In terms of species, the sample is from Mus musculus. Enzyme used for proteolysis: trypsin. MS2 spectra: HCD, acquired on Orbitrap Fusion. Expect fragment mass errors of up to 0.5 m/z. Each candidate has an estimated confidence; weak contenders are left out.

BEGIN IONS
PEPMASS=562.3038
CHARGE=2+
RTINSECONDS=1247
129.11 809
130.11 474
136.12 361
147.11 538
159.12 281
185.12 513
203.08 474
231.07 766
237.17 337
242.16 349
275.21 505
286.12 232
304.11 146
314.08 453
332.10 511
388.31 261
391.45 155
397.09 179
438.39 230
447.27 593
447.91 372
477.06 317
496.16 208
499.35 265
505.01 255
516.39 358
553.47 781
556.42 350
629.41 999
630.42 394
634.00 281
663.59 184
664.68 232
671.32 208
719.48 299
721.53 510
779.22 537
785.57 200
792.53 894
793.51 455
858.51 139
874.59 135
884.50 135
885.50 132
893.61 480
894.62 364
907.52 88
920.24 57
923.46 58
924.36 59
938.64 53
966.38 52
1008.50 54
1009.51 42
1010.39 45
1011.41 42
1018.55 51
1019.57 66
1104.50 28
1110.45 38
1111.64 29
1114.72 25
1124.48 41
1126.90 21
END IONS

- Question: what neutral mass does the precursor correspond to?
  1122.593 Da, calculated as (m/z − 1.00728) × 2.

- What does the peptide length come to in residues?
  The peptide is 9 residues long.

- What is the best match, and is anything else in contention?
  DDTYLQLKK (prob. 0.99)

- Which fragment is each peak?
  - 129.11: y1-18
- 136.12: imm Y
- 147.11: y1
- 203.08: a2
- 231.07: b2
- 275.21: y2
- 304.11: a3
- 314.08: b3-18
- 332.10: b3
- 388.31: y3
- 397.09: y6^2
- 438.39: y7-18^2
- 447.27: y7^2
- 499.35: y4-17
- 505.01: y8^2
- 516.39: y4
- 553.47: p-18^2
- 629.41: y5
- 630.42: y5+i
- 792.53: y6
- 793.51: y6+i
- 893.61: y7
- 1008.50: y8
- 1009.51: y8+i